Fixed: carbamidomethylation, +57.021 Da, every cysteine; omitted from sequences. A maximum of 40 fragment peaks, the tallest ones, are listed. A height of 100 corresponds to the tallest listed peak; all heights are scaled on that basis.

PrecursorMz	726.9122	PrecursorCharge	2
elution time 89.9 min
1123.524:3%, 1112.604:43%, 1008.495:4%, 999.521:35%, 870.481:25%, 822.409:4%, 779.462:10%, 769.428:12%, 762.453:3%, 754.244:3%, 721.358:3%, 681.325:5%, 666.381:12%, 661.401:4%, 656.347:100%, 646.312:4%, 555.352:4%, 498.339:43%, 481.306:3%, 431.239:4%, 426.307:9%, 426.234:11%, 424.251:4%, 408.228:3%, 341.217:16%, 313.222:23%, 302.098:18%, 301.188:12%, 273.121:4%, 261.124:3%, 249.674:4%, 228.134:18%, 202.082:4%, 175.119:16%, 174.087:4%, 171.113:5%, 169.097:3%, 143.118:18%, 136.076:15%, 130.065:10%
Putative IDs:
1. GIGILETIPGAAGGAR	99%
Monoisotopic mass: 1451.8096 Da
Error: +0.2 ppm
Intensity explained: 64%
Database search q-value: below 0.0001
Order not shown by the fragments: G1-I2, P9-A11, A12-A15
Peak labels: 143.118 (a_2+), 171.113 (b_2+), 175.119 (y_1+), 228.134 (b_3+), 313.222 (a_4+), 341.217 (b_4+), 431.239 (y_5+), 656.347 (y_8+), 666.381 (b_7-H2O+), 769.428 (y_9+), 779.462 (b_8-H2O+), 870.481 (y_10+), 999.521 (y_11+), 1112.604 (y_12+)

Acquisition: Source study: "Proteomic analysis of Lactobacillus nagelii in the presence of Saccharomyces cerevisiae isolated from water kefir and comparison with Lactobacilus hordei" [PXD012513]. Peptides were generated by digestion with trypsin. Fragmentation by HCD; spectra measured on Q Exactive HF.